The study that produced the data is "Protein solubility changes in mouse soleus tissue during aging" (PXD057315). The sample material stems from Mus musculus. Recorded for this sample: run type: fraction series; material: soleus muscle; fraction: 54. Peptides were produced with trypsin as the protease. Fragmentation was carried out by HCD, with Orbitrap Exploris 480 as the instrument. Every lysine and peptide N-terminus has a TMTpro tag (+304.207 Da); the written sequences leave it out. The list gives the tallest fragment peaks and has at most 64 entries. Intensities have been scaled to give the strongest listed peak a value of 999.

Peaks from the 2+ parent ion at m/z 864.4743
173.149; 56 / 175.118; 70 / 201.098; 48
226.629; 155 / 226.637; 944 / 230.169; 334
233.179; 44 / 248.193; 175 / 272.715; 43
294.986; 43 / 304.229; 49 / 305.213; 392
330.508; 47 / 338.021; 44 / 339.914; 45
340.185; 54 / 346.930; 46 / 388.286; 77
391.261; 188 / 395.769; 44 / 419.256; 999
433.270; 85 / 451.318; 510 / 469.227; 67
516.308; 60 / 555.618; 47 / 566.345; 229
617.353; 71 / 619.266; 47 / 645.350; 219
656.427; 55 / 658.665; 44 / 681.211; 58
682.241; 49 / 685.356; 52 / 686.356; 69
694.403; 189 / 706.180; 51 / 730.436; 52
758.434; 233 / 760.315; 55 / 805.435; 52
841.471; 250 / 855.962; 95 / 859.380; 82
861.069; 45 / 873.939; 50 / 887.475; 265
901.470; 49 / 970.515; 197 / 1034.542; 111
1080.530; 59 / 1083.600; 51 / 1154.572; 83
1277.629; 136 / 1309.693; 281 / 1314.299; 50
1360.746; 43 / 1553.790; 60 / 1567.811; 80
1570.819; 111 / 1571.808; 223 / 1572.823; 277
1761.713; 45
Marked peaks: 451.318 -> y1 | 566.345 -> y2 | 694.403 -> y3 | 841.471 -> y4 | 970.515 -> y5 | 1083.600 -> y6 | 1309.693 -> y8 | 419.256 -> b1 | 516.308 -> b2 | 645.350 -> b3 | 758.434 -> b4 | 887.475 -> b5 | 1034.542 -> b6 | 1277.629 -> b8 | 391.261 -> a1 | 617.353 -> a3 | 730.436 -> a4 | 855.962 -> p-NH3²⁺ | 340.185 -> internal PEL | 469.227 -> internal PELE | 305.213 -> cleaved tag
Plausible peptides: {"NPELEFQDK": "confident"}
Modifications: only the fixed ones | Elemental formula: C65[13C]14H124N14[15N]4O24 | Calculated monoisotopic mass: 1726.9387 Da | Mass error: -2.7 ppm | Bonds covered: 8 of 8 | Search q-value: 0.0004 | Protein's organism: Mus musculus | Measured neutral mass: 1726.934 Da | Stretches of unproven order: none